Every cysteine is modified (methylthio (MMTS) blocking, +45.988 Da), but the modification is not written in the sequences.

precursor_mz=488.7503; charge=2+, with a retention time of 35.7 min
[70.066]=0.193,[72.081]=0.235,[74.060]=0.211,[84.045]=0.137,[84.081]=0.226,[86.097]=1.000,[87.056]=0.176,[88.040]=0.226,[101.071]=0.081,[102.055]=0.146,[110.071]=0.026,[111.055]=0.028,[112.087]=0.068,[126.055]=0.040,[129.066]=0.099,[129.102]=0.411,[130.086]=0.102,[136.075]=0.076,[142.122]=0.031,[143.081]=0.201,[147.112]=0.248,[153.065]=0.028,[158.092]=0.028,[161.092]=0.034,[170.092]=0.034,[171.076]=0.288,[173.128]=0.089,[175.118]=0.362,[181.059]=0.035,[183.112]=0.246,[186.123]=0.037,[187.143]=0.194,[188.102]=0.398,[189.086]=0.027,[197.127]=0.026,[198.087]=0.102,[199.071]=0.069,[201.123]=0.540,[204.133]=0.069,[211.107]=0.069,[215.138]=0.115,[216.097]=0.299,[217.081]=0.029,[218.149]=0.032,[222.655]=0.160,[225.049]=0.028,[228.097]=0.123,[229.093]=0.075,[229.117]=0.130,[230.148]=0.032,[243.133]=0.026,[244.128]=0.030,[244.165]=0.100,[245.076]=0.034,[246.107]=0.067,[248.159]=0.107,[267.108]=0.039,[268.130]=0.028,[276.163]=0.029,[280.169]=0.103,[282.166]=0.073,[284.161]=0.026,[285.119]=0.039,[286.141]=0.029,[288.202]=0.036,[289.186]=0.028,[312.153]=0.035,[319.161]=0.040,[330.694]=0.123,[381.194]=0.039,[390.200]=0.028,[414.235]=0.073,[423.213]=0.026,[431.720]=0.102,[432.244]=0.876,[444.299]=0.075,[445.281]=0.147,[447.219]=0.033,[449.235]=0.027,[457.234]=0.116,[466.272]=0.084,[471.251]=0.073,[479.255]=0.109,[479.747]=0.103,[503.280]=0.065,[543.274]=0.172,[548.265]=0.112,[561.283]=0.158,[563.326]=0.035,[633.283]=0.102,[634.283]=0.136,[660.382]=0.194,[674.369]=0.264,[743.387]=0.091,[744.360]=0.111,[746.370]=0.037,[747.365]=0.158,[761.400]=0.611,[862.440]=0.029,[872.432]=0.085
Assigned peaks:
147.112 y1
248.159 y2
432.244 y4
561.283 y5
674.369 y6
761.400 y7
862.440 y8
216.097 b2
129.102 y1-H2O
130.086 y1-NH3
230.148 y2-H2O
414.235 y4-H2O
543.274 y5-H2O
743.387 y7-H2O
423.213 y8-NH3++
198.087 b2-H2O
199.071 b2-NH3
285.119 b3-H2O
87.056 a1
188.102 a2
479.747 p-H2O++
268.130 internal-PST-H2O
286.141 internal-PST
70.066 imm(P)
74.060 imm(T)
84.045 imm(E-H2O)
84.081 imm(K-NH3)
86.097 imm(L/I)
102.055 imm(E)
Sequence: NTSLEPSTK
Confidence: 99%
Other contenders: none close
Elemental formula: C40H69N11O17 | Monoisotopic mass: 975.4873 Da | Error: -1.3 ppm | Explained intensity: 49% | Backbone bonds with an ion: 7 of 8 | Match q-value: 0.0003 | Species: Saccharomyces cerevisiae | Observed mass: 975.486 Da | Order taken from the database: P6-S7

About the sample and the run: The sample originates from Saccharomyces cerevisiae. Sample conditions: material: whole cell lysate, affinity pulldown eluate; medium: YPD; time: mid-exponential phase. Proteins were cut into peptides with trypsin. Instrument used: Q Exactive.